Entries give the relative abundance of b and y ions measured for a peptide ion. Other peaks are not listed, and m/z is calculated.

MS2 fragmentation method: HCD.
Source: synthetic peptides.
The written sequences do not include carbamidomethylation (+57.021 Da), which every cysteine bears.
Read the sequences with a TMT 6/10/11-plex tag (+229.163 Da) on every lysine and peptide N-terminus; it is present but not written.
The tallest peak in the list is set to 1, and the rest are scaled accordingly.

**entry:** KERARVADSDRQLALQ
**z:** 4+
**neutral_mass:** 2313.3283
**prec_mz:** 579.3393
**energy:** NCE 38
M/Z,Rel. Int.,ion
147.0764,1.000,y(1)
260.1605,0.188,y(2)
294.2177,0.050,b(1)²⁺
462.2857,1.000,b(8)³⁺
491.2964,0.050,b(9)³⁺
529.6387,0.225,b(10)³⁺
624.3586,0.088,b(12)³⁺
662.0533,0.200,b(13)³⁺
685.7323,0.387,b(14)³⁺
692.9249,0.112,b(8)²⁺
723.4270,0.275,b(15)³⁺
728.4413,0.125,y(6)
930.5003,0.262,y(8)

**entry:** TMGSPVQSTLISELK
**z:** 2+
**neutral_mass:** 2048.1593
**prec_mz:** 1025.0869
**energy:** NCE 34
M/Z,Rel. Int.,ion
331.2179,0.570,b(1)
376.2757,1.000,y(1)
462.2584,0.410,b(2)
489.3598,0.610,y(2)
519.2798,0.390,b(3)
606.3119,0.980,b(4)
618.4024,0.240,y(3)
703.3646,0.030,b(5)
705.4344,0.750,y(4)
722.4346,0.030,y(11)²⁺
802.4330,0.300,b(6)
818.5185,0.300,y(5)
930.4916,0.210,b(7)
931.6025,0.100,y(6)
1017.5236,0.170,b(8)
1032.6503,0.120,y(7)
1118.5713,0.110,b(9)
1119.6823,0.160,y(8)
1231.6554,0.160,b(10)
1247.7408,0.120,y(9)
1344.7395,0.130,b(11)
1431.7715,0.020,b(12)
1443.8621,0.160,y(11)
1530.8940,0.020,y(12)
1560.8141,0.040,b(13)
1587.9155,0.030,y(13)
1673.8982,0.020,b(14)

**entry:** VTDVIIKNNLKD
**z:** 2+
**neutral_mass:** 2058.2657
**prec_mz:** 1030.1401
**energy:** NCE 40
M/Z,Rel. Int.,ion
329.2386,0.330,b(1)
430.2863,0.070,b(2)
491.3027,0.190,y(2)
545.3132,1.000,b(3)
604.3867,0.080,y(3)
644.3817,0.440,b(4)
651.9109,0.040,y(7)²⁺
671.4290,0.040,b(8)²⁺
718.4297,0.080,y(4)
728.4504,0.110,b(9)²⁺
757.4657,0.380,b(5)
757.9872,0.060,y(9)²⁺
832.4726,0.110,y(5)
870.5498,0.170,b(6)
963.6214,0.040,b(11)²⁺
1189.7305,0.150,y(6)
1227.8077,0.070,b(7)
1302.8146,0.080,y(7)
1341.8506,0.060,b(8)
1415.8987,0.040,y(8)

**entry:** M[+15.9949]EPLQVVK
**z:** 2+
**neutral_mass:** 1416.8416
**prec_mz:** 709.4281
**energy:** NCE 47
M/Z,Rel. Int.,ion
376.2757,1.000,y(1)
377.2056,0.130,b(1)
475.3441,0.640,y(2)
506.2482,0.090,b(2)
574.4125,0.350,y(3)
702.4711,0.170,y(4)
716.3850,0.020,b(4)
815.5552,0.060,y(5)
844.4436,0.020,b(5)
912.6080,0.160,y(6)
1041.6505,0.020,y(7)

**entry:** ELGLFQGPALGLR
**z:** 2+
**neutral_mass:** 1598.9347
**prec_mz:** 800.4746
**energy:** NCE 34
M/Z,Rel. Int.,ion
175.1190,0.450,y(1)
288.2030,0.030,y(2)
345.2245,0.120,y(3)
359.2128,1.000,b(1)
458.3085,0.060,y(4)
472.2969,0.450,b(2)
529.3184,0.340,b(3)
536.3191,0.060,y(10)²⁺
626.3984,0.130,y(6)
642.4024,0.430,b(4)
683.4199,0.300,y(7)
789.4708,0.300,b(5)
811.4785,0.200,y(8)
917.5294,0.260,b(6)
958.5469,0.240,y(9)
974.5508,0.210,b(7)
1071.6310,0.070,y(10)
1128.6523,0.280,y(11)
1142.6407,0.090,b(9)
1241.7365,0.250,y(12)
1255.7247,0.050,b(10)
1312.7462,0.040,b(11)
1425.8303,0.030,b(12)

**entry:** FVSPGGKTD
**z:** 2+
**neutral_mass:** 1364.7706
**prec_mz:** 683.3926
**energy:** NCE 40
M/Z,Rel. Int.,ion
235.0925,0.030,y(2)
377.2386,1.000,b(1)
402.2267,0.030,y(6)²⁺
476.3070,0.550,b(2)
563.3391,0.490,b(3)
566.3500,0.110,b(7)²⁺
592.3503,0.060,y(3)
616.8738,0.060,b(8)²⁺
649.3718,0.120,y(4)
706.3933,0.180,y(5)
717.4133,0.060,b(5)
774.4348,0.040,b(6)
803.4460,0.800,y(6)
890.4781,0.430,y(7)
989.5465,0.180,y(8)

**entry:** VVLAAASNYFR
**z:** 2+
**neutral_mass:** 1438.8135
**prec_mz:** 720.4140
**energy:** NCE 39
M/Z,Rel. Int.,ion
175.1190,0.460,y(1)
322.1874,0.080,y(2)
329.2386,1.000,b(1)
428.3070,0.600,b(2)
485.2507,0.060,y(3)
541.3911,0.330,b(3)
599.2936,0.040,y(4)
612.4282,0.340,b(4)
683.4653,0.300,b(5)
686.3256,0.050,y(5)
754.5024,0.170,b(6)
757.3628,0.080,y(6)
828.3999,0.140,y(7)
841.5345,0.100,b(7)
899.4370,0.230,y(8)
955.5774,0.100,b(8)
1012.5211,0.270,y(9)
1111.5895,0.420,y(10)
1118.6407,0.030,b(9)
1265.7091,0.050,b(10)